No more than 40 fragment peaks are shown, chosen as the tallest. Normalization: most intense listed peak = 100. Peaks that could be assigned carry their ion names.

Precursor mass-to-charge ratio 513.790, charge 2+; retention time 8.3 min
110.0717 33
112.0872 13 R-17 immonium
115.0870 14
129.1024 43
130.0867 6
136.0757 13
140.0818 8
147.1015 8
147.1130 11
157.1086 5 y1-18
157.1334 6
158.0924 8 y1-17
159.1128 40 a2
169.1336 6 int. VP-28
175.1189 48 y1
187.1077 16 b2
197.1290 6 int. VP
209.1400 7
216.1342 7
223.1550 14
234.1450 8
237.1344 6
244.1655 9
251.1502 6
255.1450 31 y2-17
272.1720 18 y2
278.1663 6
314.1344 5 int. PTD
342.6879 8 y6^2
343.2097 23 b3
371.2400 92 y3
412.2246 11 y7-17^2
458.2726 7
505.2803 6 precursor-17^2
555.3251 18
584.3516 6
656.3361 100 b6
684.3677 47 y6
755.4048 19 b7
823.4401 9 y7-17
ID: SVRPTDVPR
How sure: 99%
Chemical formula: C43H75N15O14 | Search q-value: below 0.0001 | Source protein: Uncharacterized protein (CHLRE_01g009800v5, A8JCZ9) | Position in protein: 133-141 | Protein's organism: Chlamydomonas reinhardtii | Precursor neutral mass: 1025.565 Da | Order taken from the database: S1-V2, P4-D6

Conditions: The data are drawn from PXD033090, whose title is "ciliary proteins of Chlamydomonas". The sample was sourced from Chlamydomonas reinhardtii. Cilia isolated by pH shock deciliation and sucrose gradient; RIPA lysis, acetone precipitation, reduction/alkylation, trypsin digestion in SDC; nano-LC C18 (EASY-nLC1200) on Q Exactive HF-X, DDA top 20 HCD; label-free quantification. The sample: strain: 21gr (CC-1690, mt+); genotype: wild type; material: cilia. The peptides come from proteins digested with trypsin. Tandem mass spectra were obtained by HCD.